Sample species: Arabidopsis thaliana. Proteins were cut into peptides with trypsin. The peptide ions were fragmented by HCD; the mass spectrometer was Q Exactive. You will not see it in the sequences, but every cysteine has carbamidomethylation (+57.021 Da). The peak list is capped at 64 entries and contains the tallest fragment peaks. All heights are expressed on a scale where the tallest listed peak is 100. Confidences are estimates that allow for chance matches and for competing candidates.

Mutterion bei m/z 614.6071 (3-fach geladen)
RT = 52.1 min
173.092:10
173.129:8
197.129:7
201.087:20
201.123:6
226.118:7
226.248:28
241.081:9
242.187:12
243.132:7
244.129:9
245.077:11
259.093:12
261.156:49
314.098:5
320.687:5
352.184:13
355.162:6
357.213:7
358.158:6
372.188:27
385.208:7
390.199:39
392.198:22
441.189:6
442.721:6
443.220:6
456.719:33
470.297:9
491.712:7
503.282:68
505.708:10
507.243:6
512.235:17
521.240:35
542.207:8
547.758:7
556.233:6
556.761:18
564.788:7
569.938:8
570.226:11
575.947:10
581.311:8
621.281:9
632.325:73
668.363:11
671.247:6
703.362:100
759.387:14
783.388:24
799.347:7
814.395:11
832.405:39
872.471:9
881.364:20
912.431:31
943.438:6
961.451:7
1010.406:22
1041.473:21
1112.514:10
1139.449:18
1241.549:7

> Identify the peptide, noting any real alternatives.
LKDLS[+79.9663]EDEEAEIENK (prob. 99%)

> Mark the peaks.
703.36 (y6); 632.33 (y5); 503.28 (y4); 261.16 (y2); 832.41 (y7); 390.20 (y3); 521.24 (b9-H3PO4 2+); 456.72 (b8-H3PO4 2+); 912.43 (b8-H3PO4); 372.19 (y3-H2O); 783.39 (b7-H3PO4); 392.20 (b7-H3PO4 2+); 1010.41 (b8); 1041.47 (b9-H3PO4); 881.36 (b7); 201.09 (internal EA); 556.76 (b10-H3PO4 2+); 1139.45 (b9); 352.18 (y6 2+); 242.19 (b2); 259.09 (internal EE); 245.08 (internal ED); 814.40 (y7-H2O); 570.23 (b9 2+); 668.36 (b6-H3PO4); 173.09 (internal EA-CO); 505.71 (b8 2+); 1112.51 (b10-H3PO4); 470.30 (b4); 621.28 (b11-H3PO4 2+); 241.08 (internal EE-H2O); 244.13 (y2-NH3); 1241.55 (b11-H3PO4); 357.21 (b3); 243.13 (internal EI); 961.45 (y8); 441.19 (b7 2+); 943.44 (y8-H2O)

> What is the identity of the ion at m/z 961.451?
Identity of m/z 961.451: y8 - the last 8 residues (EEAEIENK), charge 1+.

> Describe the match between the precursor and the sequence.
Theoretical m/z = 614.6066, thus error = +0.8 ppm.

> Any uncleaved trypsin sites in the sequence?
Yes: after K2 (1 in all).